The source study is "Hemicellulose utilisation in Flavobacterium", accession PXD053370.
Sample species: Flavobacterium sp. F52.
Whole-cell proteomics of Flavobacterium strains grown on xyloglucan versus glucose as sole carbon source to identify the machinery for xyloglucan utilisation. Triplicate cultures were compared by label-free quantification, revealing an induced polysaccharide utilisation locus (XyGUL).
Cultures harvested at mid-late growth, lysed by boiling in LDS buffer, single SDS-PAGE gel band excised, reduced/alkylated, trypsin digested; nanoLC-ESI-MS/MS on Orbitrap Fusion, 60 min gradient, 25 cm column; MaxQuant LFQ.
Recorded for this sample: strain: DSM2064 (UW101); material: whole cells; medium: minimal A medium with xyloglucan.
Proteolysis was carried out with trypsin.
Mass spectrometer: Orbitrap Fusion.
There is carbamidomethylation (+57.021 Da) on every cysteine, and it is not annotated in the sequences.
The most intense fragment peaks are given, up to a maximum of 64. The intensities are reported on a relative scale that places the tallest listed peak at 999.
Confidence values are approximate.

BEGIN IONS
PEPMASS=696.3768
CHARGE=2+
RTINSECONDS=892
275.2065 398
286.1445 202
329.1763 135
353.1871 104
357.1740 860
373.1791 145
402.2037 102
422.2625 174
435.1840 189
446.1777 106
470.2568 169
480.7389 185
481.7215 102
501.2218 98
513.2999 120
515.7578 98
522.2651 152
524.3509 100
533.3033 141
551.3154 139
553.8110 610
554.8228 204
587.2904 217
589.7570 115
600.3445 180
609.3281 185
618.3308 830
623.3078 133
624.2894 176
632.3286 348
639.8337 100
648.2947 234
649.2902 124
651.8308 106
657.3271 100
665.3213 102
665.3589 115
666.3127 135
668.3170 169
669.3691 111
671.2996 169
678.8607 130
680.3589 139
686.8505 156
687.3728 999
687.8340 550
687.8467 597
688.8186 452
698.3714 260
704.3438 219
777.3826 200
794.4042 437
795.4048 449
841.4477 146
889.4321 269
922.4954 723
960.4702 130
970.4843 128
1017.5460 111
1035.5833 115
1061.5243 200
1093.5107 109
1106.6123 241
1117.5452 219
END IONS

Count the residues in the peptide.
Number of residues: 12.

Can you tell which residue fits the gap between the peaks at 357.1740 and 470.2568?
The gap amounts to 113.0828; the matching residue is leucine or isoleucine (L/I) at residue mass 113.0841.

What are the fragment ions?
y2 +KK (275.2065) | y4 +EF (551.3154) | y5 +E (680.3589) | y6 +N (794.4042) | y7 +K (922.4954) | y8 +I (1035.5833) | y9 +A (1106.6123) | y9^2+ (553.8110) | y10^2+ +E (618.3308) | b3 +GVE (286.1445) | b4 +A (357.1740) | b5 +I (470.2568) | b8 +KNE (841.4477) | b9 +E (970.4843) | b10 +F (1117.5452) | y4-H2O (533.3033) | y6-NH3 (777.3826) | y10-H2O^2+ (609.3281) | precursor-H2O^2+ (687.3728) | y6 isotope (795.4048)

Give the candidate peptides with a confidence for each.
1. GVEAIKNEEFKK, 99%

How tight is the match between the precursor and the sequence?
Expected m/z 696.3801; deviation -4.7 ppm.

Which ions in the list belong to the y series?
y2, y4, y5, y6, y7, y8, y9 and y10.

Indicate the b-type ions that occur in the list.
b3, b4, b5, b8, b9 and b10.

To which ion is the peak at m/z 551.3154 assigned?
The identity of the m/z 551.3154 peak is y4: the last 4 residues (EFKK), charge 1+.